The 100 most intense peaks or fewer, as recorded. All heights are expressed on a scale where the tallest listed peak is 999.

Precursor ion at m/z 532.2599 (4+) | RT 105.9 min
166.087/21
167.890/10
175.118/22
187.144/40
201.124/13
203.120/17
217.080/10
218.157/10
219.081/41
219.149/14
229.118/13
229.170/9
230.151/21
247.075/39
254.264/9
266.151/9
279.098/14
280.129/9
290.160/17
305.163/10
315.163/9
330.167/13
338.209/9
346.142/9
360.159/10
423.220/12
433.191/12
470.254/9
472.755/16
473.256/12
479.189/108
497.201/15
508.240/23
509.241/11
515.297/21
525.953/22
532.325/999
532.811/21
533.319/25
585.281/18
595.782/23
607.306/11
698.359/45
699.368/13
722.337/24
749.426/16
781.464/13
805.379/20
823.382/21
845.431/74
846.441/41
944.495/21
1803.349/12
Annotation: y_3 470.254, y_4 585.281, y_5 698.359, y_6 845.431, y_6^2 423.220, y_7 944.495, y_7^2 472.755, y_9^2 595.782, b_2 230.151, b_4 508.240, b_5 607.306, b_6 722.337, b_7 823.382, b_7-18 805.379, DTL internal 330.167, DMV internal 346.142, LDM internal 360.159, y_7^2 iso1 473.256, b_4 iso1 509.241, y_5 iso1 699.368, y_6 iso1 846.441
Top candidate: TKYDVDTLDMVFLDHWK
Assignment confidence: 99%
PTMs: none | Precursor error: -4.0 ppm | Intensity explained: 22% | Bond coverage: 11 of 16

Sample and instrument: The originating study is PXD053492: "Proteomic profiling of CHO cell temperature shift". This one is from Cricetulus griseus. The sample: strain: CHO-K1 (monoclonal antibody producing); material: cells; medium: SFM-II; treatment: 37 °C (no shift). The proteins underwent trypsin digestion. The fragmentation method was HCD, and the measurements were made on Orbitrap Eclipse.